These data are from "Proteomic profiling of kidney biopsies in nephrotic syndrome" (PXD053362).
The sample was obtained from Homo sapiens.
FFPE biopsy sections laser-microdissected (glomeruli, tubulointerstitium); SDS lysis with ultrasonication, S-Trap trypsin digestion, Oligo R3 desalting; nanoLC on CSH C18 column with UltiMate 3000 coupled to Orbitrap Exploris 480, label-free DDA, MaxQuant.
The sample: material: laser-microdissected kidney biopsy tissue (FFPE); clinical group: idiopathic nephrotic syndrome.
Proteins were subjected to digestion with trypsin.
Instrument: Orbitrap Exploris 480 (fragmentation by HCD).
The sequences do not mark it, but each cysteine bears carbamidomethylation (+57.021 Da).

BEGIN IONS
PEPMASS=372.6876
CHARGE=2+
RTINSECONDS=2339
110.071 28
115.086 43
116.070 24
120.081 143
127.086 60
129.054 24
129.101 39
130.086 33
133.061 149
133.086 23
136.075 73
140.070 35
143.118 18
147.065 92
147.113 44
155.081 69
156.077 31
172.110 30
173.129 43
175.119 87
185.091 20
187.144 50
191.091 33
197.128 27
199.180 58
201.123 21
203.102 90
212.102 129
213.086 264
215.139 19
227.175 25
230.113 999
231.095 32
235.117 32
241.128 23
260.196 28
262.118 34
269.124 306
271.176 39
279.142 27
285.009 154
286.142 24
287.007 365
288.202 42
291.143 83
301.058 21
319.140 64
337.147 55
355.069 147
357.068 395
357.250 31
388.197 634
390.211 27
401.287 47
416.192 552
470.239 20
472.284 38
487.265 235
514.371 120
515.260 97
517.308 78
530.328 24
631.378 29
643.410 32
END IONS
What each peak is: 116.070 (y1), 155.081 (b2-18), 197.128 (y2-18), 212.102 (b3-18), 215.139 (y2), 230.113 (b3), 388.197 (a4), 416.192 (b4), 515.260 (y4)
Interpretation: TAGWNVP
Chance of being right: 0.80
Alternatives: none
Measured neutral mass: 743.361 Da